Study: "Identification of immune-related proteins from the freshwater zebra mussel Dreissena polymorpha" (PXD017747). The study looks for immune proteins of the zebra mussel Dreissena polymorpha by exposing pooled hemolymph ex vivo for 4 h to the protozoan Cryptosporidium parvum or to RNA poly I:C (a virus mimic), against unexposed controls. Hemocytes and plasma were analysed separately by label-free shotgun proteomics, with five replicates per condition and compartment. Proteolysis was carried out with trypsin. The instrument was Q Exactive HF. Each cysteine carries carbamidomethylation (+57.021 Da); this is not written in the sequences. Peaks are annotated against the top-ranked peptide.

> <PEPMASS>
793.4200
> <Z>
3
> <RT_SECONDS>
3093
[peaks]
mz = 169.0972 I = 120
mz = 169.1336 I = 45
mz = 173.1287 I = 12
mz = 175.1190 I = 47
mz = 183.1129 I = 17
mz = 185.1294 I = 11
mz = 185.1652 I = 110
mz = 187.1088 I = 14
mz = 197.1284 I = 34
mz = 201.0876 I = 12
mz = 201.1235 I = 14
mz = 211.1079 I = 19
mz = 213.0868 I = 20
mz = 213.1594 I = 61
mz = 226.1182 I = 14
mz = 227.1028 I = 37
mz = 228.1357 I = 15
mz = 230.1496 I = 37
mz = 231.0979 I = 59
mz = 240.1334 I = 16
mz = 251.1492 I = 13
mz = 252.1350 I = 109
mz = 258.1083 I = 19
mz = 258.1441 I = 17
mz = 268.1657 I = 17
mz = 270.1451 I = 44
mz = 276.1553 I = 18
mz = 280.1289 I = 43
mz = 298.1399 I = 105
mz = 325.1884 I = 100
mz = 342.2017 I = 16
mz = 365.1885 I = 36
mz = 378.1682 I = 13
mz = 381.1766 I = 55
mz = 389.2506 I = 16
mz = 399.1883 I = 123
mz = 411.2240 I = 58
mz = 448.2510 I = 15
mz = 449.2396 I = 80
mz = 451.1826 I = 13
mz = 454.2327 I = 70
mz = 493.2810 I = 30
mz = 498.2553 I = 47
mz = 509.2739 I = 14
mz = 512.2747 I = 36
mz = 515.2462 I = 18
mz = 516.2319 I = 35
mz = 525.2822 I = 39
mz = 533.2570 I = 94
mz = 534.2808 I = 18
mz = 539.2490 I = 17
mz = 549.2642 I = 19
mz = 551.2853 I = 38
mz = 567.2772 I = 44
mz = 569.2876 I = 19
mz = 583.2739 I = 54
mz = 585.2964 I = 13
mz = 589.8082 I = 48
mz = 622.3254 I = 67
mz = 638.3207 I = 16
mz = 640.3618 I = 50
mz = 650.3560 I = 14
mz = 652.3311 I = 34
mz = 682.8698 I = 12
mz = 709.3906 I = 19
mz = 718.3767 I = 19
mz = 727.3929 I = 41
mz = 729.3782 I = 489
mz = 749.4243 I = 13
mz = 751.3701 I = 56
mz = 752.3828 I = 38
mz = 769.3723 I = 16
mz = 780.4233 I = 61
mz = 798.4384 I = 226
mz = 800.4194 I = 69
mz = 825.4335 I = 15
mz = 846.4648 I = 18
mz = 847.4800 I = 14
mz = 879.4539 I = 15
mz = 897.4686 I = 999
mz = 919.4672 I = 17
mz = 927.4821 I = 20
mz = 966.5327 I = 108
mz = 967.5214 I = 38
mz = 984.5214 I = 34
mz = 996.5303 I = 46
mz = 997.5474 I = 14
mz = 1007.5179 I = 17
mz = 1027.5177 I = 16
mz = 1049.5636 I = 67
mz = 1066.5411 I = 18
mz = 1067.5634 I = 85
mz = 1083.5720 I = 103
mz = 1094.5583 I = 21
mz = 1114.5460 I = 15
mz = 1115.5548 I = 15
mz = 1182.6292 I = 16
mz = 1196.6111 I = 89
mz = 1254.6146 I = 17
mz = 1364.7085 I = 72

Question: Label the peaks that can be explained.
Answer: 276.1553: y2 +EK; 533.2570: y4 +QE; 729.3782: y6 +PV; 365.1885: y6^2; 800.4194: y7 +A; 897.4686: y8 +P; 449.2396: y8^2; 996.5303: y9 +V; 1083.5720: y10 +S; 1182.6292: y11 +V; 230.1496: b2 +KT; 640.3618: b6; 727.3929: b7 +S; 798.4384: b8 +A; 448.2510: b9^2 +P; 966.5327: b10 +A; 1067.5634: b11 +T; 534.2808: b11^2; 1196.6111: b12 +E; 825.4335: b17^2; 258.1441: y2-18; 515.2462: y4-18; 516.2319: y4-17; 879.4539: y8-18; 1066.5411: y10-17; 509.2739: b5-18; 709.3906: b7-18; 780.4233: b8-18; 1049.5636: b11-18; 525.2822: b11-18^2; 589.8082: b12-18^2; 1364.7085: b14-18; 682.8698: b14-18^2; 169.0972: internal-AP; 169.1336: internal-VP-28; 173.1287: internal-IS-28; 183.1129: internal-IS-18; 185.1294: internal-AI; 187.1088: internal-VS; 197.1284: internal-VP; 201.0876: internal-EA; 201.1235: internal-IS; 213.0868: internal-TE-18; 227.1028: internal-PE; 228.1357: internal-VQ; 231.0979: internal-TE; 240.1334: internal-APA; 252.1350: internal-PAT-18; 258.1083: internal-QE; 268.1657: internal-VPA; 270.1451: internal-PAT; 280.1289: internal-PEA-18; 298.1399: internal-PEA; 325.1884: internal-PVQ; 399.1883: internal-TPEA; 411.2240: internal-PEAI; 454.2327: internal-PVQE; 498.2553: internal-PEAIS; 583.2739: internal-PVQEE

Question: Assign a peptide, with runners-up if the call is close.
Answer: KTPEAISAPATEVSVPAPVQEEK
Match probability: 99%

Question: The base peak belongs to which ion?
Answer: m/z: 897.4686 | Ion: y8 | Description: the last 8 residues (PAPVQEEK), charge 1+

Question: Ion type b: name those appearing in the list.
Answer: b2, b6, b7, b8, b9, b10, b11, b12 and b17.

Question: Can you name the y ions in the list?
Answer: y2, y4, y6, y7, y8, y9, y10 and y11.